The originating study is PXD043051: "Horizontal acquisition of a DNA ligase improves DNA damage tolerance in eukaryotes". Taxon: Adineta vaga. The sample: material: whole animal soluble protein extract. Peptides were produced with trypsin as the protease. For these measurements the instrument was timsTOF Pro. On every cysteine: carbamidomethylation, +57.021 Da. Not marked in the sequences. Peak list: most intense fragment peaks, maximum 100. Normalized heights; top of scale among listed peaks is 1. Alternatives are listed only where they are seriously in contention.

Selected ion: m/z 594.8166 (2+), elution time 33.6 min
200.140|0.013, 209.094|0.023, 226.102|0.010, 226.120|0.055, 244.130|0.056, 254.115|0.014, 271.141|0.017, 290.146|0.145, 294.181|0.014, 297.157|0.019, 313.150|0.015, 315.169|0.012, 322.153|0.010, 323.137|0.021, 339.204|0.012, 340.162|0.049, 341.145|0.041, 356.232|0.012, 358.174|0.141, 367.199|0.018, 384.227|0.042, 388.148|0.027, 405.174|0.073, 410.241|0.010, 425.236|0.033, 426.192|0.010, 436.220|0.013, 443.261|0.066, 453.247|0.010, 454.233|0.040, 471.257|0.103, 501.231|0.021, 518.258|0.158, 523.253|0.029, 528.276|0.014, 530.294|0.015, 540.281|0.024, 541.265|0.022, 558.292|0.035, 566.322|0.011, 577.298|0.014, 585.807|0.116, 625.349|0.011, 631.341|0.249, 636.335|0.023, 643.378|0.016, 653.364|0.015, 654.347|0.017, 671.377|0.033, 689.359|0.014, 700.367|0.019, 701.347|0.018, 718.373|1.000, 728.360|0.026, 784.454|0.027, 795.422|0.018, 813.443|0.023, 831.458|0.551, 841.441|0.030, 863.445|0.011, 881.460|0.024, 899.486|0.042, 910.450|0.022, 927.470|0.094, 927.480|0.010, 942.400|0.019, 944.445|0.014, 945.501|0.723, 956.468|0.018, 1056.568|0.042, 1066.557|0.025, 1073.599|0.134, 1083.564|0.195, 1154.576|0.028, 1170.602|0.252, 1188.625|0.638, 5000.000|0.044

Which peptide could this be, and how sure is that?
1) DKNLSLLDDR (confidence 99%)

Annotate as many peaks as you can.
226.120 -> b2-H2O, 244.130 -> b2, 290.146 -> y2, 297.157 -> internal-NLS-H2O, 315.169 -> internal-NLS, 340.162 -> b3-H2O, 341.145 -> b3-NH3, 356.232 -> internal-KNL, 358.174 -> b3, 388.148 -> y3-NH3, 405.174 -> y3, 443.261 -> a4, 453.247 -> b4-H2O, 454.233 -> b4-NH3, 471.257 -> b4, 501.231 -> y4-NH3, 518.258 -> y4, 530.294 -> a5, 540.281 -> b5-H2O, 541.265 -> b5-NH3, 558.292 -> b5, 585.807 -> precursor-H2O^2, 631.341 -> y5, 643.378 -> a6, 653.364 -> b6-H2O, 654.347 -> b6-NH3, 671.377 -> b6, 700.367 -> y6-H2O, 701.347 -> y6-NH3, 718.373 -> y6, 784.454 -> b7, 813.443 -> y7-H2O, 831.458 -> y7, 899.486 -> b8, 945.501 -> y8, 1056.568 -> y9-NH3, 1073.599 -> y9, 1188.625 -> precursor

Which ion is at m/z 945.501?
m/z 945.501 is labelled y8, which refers to the last 8 residues (NLSLLDDR), charge 1+.

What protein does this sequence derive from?
V-SNARE coiled-coil homology domain-containing protein (EDS130_LOCUS10283, A0A814A9Z2, Adineta ricciae), residues 219 to 228 (not unique: other genes encoding it, 15).